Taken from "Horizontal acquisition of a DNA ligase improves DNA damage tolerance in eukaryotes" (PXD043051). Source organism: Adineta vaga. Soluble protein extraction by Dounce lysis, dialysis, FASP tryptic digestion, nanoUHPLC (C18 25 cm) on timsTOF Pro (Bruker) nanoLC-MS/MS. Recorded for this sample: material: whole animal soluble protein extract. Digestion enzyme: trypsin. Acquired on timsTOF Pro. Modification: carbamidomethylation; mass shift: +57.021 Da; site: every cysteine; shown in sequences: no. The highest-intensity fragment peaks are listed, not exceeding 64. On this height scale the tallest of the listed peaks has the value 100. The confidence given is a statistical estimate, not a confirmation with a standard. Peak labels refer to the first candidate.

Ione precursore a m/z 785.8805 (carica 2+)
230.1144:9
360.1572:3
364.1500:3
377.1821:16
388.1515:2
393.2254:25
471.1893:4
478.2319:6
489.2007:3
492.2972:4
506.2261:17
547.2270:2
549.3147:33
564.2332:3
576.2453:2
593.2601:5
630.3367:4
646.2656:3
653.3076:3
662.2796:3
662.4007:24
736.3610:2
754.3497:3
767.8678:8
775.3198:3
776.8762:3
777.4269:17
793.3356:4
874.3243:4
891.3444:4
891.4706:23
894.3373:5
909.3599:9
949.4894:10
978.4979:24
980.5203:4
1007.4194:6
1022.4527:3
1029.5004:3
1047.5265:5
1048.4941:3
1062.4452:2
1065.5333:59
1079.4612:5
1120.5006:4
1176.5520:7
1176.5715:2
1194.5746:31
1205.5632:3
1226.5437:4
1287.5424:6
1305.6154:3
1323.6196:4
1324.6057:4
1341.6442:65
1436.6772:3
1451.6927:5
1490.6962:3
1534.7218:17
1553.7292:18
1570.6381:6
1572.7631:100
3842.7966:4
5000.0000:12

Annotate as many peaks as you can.
b(2) 230.1144, b(3)-NH3 360.1572, int(FES) 364.1500, b(3) 377.1821, y(3) 393.2254, a(4) 478.2319, b(4)-NH3 489.2007, y(4) 492.2972, b(4) 506.2261, y(5) 549.3147, b(5) 593.2601, b(6)-H2O 662.2796, y(6) 662.4007, parent-H2O(2+) 776.8762, y(7) 777.4269, b(8)-H2O 891.3444, y(8) 891.4706, b(8) 909.3599, y(9) 978.4979, b(9) 1022.4527, y(10)-H2O 1047.5265, b(10)-NH3 1062.4452, y(10) 1065.5333, b(10) 1079.4612, y(11)-H2O 1176.5715, y(11) 1194.5746, y(12) 1341.6442, y(13)-H2O 1451.6927

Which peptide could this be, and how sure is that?
TQFESSNDIGVFAR [99%]

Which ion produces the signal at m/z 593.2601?
Ion b(5) is the peak at m/z 593.2601: the first 5 residues (TQFES), charge 1+.

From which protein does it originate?
Eukaryotic translation initiation factor 6 (EIF6, A0A815UCB1, Adineta ricciae), residues 5 to 18; it is shared, with other genes numbering 1.

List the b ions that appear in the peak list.
b2, b3, b4, b5, b8, b9 and b10.